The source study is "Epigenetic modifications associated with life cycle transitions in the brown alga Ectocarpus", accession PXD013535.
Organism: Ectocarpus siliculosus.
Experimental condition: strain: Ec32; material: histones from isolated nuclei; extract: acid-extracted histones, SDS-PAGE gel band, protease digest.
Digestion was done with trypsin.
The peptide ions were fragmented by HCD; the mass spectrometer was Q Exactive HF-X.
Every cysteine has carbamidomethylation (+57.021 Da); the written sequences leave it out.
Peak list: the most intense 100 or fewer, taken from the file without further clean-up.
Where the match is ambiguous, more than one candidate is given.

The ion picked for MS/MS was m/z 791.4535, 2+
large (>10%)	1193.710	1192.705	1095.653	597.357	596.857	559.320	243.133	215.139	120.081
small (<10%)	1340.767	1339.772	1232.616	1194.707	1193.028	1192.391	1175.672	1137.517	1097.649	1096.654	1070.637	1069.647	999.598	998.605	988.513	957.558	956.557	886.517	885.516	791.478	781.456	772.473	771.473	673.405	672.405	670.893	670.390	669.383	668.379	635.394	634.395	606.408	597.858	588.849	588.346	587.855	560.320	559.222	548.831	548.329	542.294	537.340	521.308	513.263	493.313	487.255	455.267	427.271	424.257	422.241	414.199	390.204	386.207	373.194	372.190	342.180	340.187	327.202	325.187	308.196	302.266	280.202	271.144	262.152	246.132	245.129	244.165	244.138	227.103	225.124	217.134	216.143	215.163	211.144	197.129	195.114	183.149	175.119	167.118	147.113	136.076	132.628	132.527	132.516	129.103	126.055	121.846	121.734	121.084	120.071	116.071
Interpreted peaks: {"175.119": "y1 +R", "262.152": "y2 +S", "559.320": "y5 +PSL", "672.405": "y6 +L", "771.473": "y7 +V", "885.516": "y8 +N", "998.605": "y9 +I", "1095.653": "y10 +P", "548.329": "y10(2+)", "1192.705": "y11 +P", "596.857": "y11(2+)", "1339.772": "y12 +F", "670.390": "y12(2+)", "243.133": "b2 +EI", "390.204": "b3 +F", "487.255": "b4 +P", "542.294": "y5-17", "1175.672": "y11-17", "587.855": "y11-18(2+)", "588.346": "y11-17(2+)", "225.124": "b2-18", "372.190": "b3-18", "215.139": "a2", "167.118": "int. PP-28", "183.149": "int. PI-28", "195.114": "int. PP", "211.144": "int. PI", "217.134": "int. FP-28", "245.129": "int. FP", "308.196": "int. PPI", "325.187": "int. PIN", "327.202": "int. INV", "342.180": "int. FPP", "422.241": "int. PPIN", "424.257": "int. PINV", "455.267": "int. IFPP", "521.308": "int. PPINV", "537.340": "int. PINVL", "634.395": "int. PPINVL", "120.081": "imm(F)", "121.084": "imm(F) 13C", "216.143": "a2 13C", "244.138": "b2 13C", "246.132": "int. FP 13C", "373.194": "b3-18 13C", "548.831": "y10(2+) 13C", "560.320": "y5 13C", "588.849": "y11-17(2+) 13C", "597.357": "y11(2+) 13C", "597.858": "y11(2+) 13C2", "635.394": "int. PPINVL 13C", "670.893": "y12(2+) 13C", "673.405": "y6 13C", "772.473": "y7 13C", "886.517": "y8 13C", "1096.654": "y10 13C", "1097.649": "y10 13C2", "1193.710": "y11 13C", "1194.707": "y11 13C2", "1340.767": "y12 13C"}
Best candidate: EIFPPINVLPSLSR - very strong, 99%
Modifications: none
Elemental formula: C74H120N18O20
Monoisotopic mass: 1580.8926 Da
Intensity explained: 91%
Organism: Ectocarpus siliculosus
Stretches of unproven order: E1-I2, P10-L12